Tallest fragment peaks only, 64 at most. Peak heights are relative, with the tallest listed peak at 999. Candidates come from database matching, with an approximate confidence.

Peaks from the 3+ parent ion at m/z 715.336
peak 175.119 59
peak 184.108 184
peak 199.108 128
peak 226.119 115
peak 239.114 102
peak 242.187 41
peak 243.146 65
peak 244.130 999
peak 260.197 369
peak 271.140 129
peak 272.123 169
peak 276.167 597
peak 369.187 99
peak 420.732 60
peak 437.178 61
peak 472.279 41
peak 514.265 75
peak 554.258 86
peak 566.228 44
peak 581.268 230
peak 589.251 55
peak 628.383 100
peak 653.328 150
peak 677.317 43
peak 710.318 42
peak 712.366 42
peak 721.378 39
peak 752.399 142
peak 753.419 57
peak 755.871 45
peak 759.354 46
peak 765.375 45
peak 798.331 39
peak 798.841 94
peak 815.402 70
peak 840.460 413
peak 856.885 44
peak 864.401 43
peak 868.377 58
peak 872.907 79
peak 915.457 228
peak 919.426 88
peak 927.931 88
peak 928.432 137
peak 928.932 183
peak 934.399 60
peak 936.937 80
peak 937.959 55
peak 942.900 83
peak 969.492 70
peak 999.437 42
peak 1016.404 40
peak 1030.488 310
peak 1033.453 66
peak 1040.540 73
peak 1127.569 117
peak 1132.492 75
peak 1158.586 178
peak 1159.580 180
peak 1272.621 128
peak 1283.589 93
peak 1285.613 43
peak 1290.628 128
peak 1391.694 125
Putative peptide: [+57.0215]-DVQDTHTYSAEPDRPDIK
Confidence in the match: 0.70
Labelled peaks: int. TH 239.114; y(2)-18 242.187; a(2) 244.130; y(2) 260.197; b(2) 272.123; int. PDR 369.187; y(7)(2+) 420.732; y(4) 472.279; int. PDRPD 581.268; y(5) 628.383; y(13)-18(2+) 755.871; y(14)(2+) 815.402; y(7) 840.460; y(15)-17(2+) 864.401; y(15)(2+) 872.907; y(16)-18(2+) 927.931; y(16)-17(2+) 928.432; y(16)-17(2+)+i 928.932; b(16)-17(2+) 934.399; y(16)(2+) 936.937; b(16)(2+) 942.900; y(8) 969.492; b(17)(2+) 999.437; y(9) 1040.540; y(10) 1127.569; y(11)-18 1272.621; y(11) 1290.628; y(12) 1391.694

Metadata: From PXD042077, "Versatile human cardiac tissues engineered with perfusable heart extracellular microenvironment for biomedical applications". Sample: Sus scrofa domesticus. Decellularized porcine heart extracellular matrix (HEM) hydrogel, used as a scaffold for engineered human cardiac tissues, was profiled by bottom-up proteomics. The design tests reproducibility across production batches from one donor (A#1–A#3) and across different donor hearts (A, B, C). Sample conditions: material: decellularized heart extracellular matrix hydrogel. Proteolytic enzyme: trypsin. Acquisition: HCD on Q Exactive HF.